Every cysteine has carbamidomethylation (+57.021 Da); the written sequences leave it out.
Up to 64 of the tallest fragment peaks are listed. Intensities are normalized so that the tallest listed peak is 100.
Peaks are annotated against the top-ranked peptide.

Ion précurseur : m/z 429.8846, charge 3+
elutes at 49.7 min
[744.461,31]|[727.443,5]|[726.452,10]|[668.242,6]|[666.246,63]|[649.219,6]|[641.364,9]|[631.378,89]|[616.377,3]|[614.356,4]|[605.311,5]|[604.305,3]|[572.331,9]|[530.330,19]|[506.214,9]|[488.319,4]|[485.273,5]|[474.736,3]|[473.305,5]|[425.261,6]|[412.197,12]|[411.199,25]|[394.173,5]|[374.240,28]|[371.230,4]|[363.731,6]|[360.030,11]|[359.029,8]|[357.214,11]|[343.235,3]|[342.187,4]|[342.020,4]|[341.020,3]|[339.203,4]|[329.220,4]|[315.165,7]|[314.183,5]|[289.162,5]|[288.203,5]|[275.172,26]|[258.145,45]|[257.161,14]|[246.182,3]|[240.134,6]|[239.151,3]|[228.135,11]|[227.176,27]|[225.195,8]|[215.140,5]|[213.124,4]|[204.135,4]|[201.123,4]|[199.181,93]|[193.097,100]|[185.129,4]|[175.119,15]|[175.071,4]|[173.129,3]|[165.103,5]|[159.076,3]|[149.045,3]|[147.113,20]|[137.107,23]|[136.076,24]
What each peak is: {"136.076": "imm(Y)", "147.113": "y1", "246.182": "y2", "474.736": "y7++"}
Top hit: LPEHCIEYVK [90%]
Elemental formula: C58H90N14O17S | Precursor mass error: -0.7 ppm | Share of listed intensity explained: 6% | From protein: NEDD8-activating enzyme E1 catalytic subunit (A0A8R1WJ63) | Protein positions: 223-232 | Species: Bombyx mori

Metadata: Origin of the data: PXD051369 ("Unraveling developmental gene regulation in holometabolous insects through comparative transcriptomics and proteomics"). The sample was sourced from Bombyx mori. Proteolysis was carried out with trypsin. MS instrument: Orbitrap Exploris 480 | fragmentation: HCD.